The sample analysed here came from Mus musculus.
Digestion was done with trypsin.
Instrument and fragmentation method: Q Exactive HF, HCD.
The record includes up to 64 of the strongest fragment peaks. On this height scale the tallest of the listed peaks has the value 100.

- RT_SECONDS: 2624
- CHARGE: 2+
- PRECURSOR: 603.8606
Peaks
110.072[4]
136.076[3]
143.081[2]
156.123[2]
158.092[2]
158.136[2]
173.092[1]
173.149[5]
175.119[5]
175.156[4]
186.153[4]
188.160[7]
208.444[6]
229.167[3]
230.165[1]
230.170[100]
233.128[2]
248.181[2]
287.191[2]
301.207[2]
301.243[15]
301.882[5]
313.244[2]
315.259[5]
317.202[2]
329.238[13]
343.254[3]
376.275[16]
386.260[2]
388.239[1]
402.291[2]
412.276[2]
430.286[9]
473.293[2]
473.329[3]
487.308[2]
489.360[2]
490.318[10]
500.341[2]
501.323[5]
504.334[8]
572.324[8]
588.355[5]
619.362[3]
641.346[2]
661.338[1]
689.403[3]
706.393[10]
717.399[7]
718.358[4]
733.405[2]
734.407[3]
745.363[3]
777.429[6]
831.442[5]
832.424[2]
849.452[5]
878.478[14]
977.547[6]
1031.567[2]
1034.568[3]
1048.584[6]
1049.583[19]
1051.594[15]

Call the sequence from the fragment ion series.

The precursor has m/z 603.8606 and charge 2+, which gives a neutral mass of 1205.707 Da.

y series | from C-terminus | start H2O + H+ (19.018):
y1 376.275: +357.257 = K(+229.16)
y2 490.318: +114.043 = N
y3 619.362: +129.044 = E
y4 706.393: +87.031 = S
y5 777.429: +71.036 = A
y6 878.478: +101.049 = T
Remaining mass between the last y ion and MH+: 328.24 = V with the terminal +229.16

b series from the N-terminal end, starting value H+ (1.007):
b1 329.238: +328.231 = V with the terminal +229.16
b2 430.286: +101.048 = T
b3 501.323: +71.037 = A
b4 588.355: +87.032 = S
b5 717.399: +129.044 = E
b6 831.442: +114.043 = N
MH+ less water exceeds the last b ion by 357.26, corresponding to K(+229.16)

For the matched peptide, (tmt)-VTASENK(tmt), the calculated mass is 1205.702 Da.

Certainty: confident, 99%
What each peak is: tag ion at 230.170; y1 at 376.275; a1 at 301.243; y6 at 878.478; b1 at 329.238; y2 at 490.318; y4 at 706.393; b2 at 430.286; b5 at 717.399; y5 at 777.429; b4 at 588.355; b6 at 831.442; b3 at 501.323; y3 at 619.362; a3 at 473.329; a5 at 689.403; b2-H2O at 412.276; y2-NH3 at 473.293; a2 at 402.291